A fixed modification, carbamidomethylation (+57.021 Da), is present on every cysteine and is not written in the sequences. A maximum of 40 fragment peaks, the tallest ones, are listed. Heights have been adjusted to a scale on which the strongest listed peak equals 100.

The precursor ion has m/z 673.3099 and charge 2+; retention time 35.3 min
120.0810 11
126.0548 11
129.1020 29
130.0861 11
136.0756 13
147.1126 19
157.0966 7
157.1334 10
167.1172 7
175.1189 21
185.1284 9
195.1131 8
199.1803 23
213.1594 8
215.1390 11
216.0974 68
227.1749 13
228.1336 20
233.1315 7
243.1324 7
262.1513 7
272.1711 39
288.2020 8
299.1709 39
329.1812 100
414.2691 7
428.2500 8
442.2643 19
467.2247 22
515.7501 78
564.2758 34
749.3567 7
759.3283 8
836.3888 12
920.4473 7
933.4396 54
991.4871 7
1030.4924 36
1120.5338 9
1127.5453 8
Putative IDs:
1. MSPPPSSFNEPR - confident
Theoretical neutral mass: 1344.6132 Da; Mass error: -5.9 ppm; Backbone bonds with an ion: 7 of 11; Neutral mass: 1344.605 Da; Order not fixed by the main ion series: M1-S2, S7-E10
Ions assigned: 175.1189 [y1 +R], 272.1711 [y2 +P], 749.3567 [y6], 836.3888 [y7 +S], 933.4396 [y8 +P], 467.2247 [y8^2], 1030.4924 [y9 +P], 515.7501 [y9^2], 1127.5453 [y10 +P], 564.2758 [y10^2], 120.0810 [immonium F]

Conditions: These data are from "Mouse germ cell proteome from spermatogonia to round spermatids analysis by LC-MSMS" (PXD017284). Species sampled: Mus musculus. Sample details: material: male germ cells; time: round spermatids; fraction: fraction 1. Cleavage enzyme: trypsin. Acquisition details: instrument Q Exactive HF, fragmentation HCD.